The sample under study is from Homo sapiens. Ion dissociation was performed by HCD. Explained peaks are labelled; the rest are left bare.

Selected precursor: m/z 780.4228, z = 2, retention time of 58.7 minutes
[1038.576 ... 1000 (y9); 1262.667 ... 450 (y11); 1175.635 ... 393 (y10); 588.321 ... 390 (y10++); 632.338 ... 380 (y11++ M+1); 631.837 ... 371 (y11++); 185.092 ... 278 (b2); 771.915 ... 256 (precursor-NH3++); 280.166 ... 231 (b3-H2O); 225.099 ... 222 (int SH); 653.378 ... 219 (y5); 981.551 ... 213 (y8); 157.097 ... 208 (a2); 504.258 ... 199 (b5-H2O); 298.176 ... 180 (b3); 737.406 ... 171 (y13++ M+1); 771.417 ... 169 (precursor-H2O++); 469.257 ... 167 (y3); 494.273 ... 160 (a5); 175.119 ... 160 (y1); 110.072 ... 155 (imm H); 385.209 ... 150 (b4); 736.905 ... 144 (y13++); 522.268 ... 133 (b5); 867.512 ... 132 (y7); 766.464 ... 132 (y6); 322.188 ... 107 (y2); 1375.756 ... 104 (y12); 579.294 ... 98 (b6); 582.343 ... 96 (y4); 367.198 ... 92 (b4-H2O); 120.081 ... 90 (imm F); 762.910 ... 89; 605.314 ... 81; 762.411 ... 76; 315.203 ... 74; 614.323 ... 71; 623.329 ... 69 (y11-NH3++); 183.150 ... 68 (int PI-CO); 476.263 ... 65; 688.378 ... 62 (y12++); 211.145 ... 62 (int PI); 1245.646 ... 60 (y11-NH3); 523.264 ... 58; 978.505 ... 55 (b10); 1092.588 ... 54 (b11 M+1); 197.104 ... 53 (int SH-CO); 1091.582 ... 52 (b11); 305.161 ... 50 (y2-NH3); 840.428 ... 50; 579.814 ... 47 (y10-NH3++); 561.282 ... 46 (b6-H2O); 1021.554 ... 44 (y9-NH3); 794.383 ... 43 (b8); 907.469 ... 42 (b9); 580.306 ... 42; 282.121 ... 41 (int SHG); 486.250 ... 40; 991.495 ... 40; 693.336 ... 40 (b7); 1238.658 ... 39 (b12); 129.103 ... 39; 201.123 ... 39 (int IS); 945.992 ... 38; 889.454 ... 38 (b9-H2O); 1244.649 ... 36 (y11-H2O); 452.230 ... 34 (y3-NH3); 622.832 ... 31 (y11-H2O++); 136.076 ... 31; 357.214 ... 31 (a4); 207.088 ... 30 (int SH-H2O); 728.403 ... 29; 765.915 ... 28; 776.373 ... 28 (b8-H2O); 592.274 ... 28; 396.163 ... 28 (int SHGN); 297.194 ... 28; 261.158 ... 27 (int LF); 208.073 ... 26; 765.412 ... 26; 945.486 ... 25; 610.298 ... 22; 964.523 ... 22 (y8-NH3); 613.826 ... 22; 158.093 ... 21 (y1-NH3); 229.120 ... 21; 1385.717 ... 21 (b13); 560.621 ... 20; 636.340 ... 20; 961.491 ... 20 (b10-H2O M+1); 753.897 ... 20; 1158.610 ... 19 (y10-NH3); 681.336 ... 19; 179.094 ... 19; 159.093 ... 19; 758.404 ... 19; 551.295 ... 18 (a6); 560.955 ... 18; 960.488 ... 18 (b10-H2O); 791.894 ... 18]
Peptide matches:
* SPISHGNTIALFFR (confidence 0.99)
Mods: none
Observed mass: 1558.831 Da
Order not shown by the fragments: none